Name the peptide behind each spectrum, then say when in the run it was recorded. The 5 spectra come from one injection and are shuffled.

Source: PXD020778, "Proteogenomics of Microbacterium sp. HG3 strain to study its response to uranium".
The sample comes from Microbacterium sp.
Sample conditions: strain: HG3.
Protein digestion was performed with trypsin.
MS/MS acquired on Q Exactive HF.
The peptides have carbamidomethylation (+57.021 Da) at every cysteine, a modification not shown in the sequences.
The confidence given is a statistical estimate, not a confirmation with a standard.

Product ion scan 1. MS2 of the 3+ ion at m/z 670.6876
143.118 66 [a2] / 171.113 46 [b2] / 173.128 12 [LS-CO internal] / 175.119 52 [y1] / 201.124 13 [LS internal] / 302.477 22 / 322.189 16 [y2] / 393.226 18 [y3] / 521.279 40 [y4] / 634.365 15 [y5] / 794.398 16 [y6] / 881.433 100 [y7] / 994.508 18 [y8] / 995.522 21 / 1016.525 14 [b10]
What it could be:
#1 AVLEGTAFNLLSCIQAFR	firm, 99%
Eluted at 121.5 min

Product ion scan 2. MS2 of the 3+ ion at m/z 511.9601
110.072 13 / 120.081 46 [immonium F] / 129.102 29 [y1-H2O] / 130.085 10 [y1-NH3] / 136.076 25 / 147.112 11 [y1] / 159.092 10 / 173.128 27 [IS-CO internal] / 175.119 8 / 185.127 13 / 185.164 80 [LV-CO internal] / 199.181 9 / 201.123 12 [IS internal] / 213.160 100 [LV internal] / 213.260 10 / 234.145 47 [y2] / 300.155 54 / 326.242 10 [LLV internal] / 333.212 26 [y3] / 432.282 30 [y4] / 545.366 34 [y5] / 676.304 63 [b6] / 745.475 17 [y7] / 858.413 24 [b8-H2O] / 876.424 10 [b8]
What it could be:
#1 AFREGDISLLVVSK	firm, 99%
Eluted at 64.9 min

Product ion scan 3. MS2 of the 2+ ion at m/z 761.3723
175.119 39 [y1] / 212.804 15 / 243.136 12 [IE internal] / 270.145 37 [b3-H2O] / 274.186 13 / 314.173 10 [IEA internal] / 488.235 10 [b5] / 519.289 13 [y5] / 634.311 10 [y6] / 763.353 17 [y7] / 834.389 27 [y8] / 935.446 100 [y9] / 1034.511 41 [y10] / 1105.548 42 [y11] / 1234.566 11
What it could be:
#1 SSIEAVTAEDSVSAR	firm, 99%
Eluted at 36.6 min

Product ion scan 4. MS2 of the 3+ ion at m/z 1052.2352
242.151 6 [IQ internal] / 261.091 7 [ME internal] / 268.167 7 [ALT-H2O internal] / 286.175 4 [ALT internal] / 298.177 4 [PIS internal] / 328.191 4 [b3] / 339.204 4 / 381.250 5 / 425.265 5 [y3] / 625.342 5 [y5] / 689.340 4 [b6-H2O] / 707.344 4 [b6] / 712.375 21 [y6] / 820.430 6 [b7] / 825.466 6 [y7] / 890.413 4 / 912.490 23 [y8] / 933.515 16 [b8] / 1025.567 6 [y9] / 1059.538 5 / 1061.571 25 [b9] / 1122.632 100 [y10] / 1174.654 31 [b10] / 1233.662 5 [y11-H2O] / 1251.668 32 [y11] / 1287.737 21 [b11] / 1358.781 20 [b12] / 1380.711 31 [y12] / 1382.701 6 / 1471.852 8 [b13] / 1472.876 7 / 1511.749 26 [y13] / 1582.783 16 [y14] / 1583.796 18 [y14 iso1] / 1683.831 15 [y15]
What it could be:
#1 DVIQNHLLQLLALTAMEEPISLSAEHLR	firm, 99%
Eluted at 128.6 min

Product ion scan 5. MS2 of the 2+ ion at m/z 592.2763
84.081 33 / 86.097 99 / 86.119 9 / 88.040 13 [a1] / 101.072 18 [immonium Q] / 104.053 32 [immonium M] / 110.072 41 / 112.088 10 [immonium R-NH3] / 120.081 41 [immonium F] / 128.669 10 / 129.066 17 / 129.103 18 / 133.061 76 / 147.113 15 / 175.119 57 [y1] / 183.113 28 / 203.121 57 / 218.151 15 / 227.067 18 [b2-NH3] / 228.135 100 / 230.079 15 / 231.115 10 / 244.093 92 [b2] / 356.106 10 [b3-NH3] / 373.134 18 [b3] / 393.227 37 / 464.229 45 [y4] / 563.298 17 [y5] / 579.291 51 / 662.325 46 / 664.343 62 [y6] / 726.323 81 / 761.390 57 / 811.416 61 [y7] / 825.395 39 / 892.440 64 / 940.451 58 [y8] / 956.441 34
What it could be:
#1 DQEFTVGTMR	firm, 99%
Eluted at 46.0 min